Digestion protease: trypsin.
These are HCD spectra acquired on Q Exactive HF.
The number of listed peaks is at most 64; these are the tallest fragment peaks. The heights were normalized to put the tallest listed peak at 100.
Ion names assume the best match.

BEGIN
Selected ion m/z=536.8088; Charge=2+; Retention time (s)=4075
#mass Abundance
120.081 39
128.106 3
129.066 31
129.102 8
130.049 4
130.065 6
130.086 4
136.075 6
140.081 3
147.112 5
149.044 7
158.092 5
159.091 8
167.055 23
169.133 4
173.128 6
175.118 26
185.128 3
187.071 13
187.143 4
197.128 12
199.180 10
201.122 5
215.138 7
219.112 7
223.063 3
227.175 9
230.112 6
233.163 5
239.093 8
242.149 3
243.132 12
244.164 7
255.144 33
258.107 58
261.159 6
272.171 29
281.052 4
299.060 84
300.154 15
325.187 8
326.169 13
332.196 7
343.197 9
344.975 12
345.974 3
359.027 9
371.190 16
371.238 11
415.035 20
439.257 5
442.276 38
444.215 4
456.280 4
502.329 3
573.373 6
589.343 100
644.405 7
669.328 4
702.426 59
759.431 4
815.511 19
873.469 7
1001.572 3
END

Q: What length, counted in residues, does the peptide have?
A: 10 residues long.

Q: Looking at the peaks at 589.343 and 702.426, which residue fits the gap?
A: It works out to 113.083, which fits leucine or isoleucine (L/I) (residue mass 113.084).

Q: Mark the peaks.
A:
m/z 175.12: y1 +R
m/z 272.17: y2 +P
m/z 371.24: y3 +V
m/z 442.28: y4 +A
m/z 589.34: y5 +F
m/z 702.43: y6 +L
m/z 815.51: y7 +L
m/z 1001.57: y9 +GE
m/z 129.07: b2 +AG
m/z 258.11: b3 +E
m/z 371.19: b4 +L
m/z 158.09: y1-NH3
m/z 255.14: y2-NH3
m/z 230.11: a3
m/z 343.20: a4
m/z 169.13: internal VP-CO
m/z 187.07: internal GE
m/z 197.13: internal VP
m/z 199.18: internal LL-CO
m/z 215.14: internal EL-CO
m/z 219.11: internal FA
m/z 227.18: internal LL
m/z 233.16: internal LF-CO
m/z 243.13: internal EL
m/z 261.16: internal LF
m/z 300.15: internal GEL
m/z 332.20: internal LFA
m/z 120.08: Imm-F

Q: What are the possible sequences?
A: AGELLFAVPR, 99%

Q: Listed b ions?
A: b2, b3 and b4.

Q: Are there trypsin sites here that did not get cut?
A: The peptide contains none.

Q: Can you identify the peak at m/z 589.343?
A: m/z 589.343: y5, the last 5 residues (FAVPR), charge 1+.